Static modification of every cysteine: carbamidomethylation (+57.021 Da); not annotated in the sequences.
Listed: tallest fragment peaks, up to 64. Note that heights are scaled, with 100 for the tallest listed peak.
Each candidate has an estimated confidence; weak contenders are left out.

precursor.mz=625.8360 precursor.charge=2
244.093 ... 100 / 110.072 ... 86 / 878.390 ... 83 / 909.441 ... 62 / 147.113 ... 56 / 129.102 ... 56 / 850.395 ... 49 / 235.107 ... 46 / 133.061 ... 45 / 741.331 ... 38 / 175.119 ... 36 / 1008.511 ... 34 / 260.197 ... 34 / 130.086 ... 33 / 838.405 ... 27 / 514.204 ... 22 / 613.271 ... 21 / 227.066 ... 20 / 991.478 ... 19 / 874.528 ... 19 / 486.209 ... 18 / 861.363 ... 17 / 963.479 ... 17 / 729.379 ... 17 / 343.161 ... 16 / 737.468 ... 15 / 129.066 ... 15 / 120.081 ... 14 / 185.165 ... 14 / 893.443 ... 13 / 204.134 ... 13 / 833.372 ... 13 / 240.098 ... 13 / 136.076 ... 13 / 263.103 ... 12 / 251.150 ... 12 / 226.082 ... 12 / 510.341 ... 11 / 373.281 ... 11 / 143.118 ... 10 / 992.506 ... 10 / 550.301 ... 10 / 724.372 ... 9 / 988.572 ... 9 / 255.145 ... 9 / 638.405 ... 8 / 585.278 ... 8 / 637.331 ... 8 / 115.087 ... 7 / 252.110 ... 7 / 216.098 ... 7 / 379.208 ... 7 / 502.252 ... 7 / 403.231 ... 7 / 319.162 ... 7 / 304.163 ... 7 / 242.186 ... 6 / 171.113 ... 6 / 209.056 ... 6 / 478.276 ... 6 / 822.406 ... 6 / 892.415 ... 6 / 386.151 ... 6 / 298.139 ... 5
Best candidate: DFNHVQHLLK
ID confidence: 99%
Other possibilities: nothing close
Intensity explained: 56%
Bonds covered: 8 of 9
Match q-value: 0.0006
Measured neutral mass: 1249.657 Da
Peak assignments: 110.072 (imm(H)), 120.081 (imm(F)), 129.102 (y1-H2O), 130.086 (y1-NH3), 147.113 (y1), 235.107 (a2), 242.186 (y2-H2O), 251.150 (int(HL)), 252.110 (int(NH)), 260.197 (y2), 263.103 (b2), 373.281 (y3), 379.208 (int(QHL)), 478.276 (int(VQHL)), 486.209 (a4), 502.252 (int(HVQH)), 510.341 (y4), 514.204 (b4), 585.278 (a5), 613.271 (b5), 638.405 (y5), 737.468 (y6), 741.331 (b6), 850.395 (a7), 861.363 (b7-NH3), 874.528 (y7), 878.390 (b7), 963.479 (a8), 988.572 (y8), 991.478 (b8)

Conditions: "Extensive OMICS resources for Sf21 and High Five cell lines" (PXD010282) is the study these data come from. The study's record names Spodoptera frugiperda and Trichoplusia ni. Sample conditions: strain: Sf21; material: cells; extract: tryptic peptides, high pH reversed-phase prefractionated; method: MaxQuant Andromeda peak list, HCD FTMS. The protein sample was treated with trypsin for digestion. These are deconvoluted peaks, so an ion of higher charge, the precursor included, can appear at its 1+ m/z.